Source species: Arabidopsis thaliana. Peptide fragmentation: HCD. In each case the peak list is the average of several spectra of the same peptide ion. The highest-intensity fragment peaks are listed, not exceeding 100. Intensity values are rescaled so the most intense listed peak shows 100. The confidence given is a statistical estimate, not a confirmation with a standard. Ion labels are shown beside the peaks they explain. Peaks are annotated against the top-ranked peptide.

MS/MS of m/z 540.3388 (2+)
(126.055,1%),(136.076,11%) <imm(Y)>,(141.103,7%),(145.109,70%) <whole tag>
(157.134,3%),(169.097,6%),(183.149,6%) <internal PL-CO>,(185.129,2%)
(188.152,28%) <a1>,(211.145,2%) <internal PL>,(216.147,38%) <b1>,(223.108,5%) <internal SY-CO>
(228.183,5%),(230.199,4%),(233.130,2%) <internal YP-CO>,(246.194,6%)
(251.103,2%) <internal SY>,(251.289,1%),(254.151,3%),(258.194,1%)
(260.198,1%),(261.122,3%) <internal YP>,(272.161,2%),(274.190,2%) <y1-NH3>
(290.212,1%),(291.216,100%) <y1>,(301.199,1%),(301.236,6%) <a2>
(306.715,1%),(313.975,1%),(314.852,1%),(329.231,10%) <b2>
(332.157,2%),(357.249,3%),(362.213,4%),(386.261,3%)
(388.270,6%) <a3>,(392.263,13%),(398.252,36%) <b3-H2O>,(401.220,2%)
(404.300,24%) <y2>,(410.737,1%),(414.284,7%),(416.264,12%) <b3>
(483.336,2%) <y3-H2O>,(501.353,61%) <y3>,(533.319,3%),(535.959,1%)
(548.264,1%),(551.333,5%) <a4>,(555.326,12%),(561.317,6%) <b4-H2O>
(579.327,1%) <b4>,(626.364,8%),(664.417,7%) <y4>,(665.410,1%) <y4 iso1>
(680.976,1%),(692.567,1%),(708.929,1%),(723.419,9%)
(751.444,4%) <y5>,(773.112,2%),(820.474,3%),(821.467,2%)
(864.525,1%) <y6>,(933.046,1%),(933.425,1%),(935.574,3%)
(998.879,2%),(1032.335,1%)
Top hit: (itraq4)-ALSYPLK(itraq4)
Posterior probability: 99%
PTMs: an iTRAQ 4-plex tag on the N-terminus and an iTRAQ 4-plex tag on K7
Chemical formula: C46[13C]6H86N10[15N]2O12
Share of listed intensity explained: 77%
Cleavages seen: 6 of 6
Order not fixed by the main ion series: none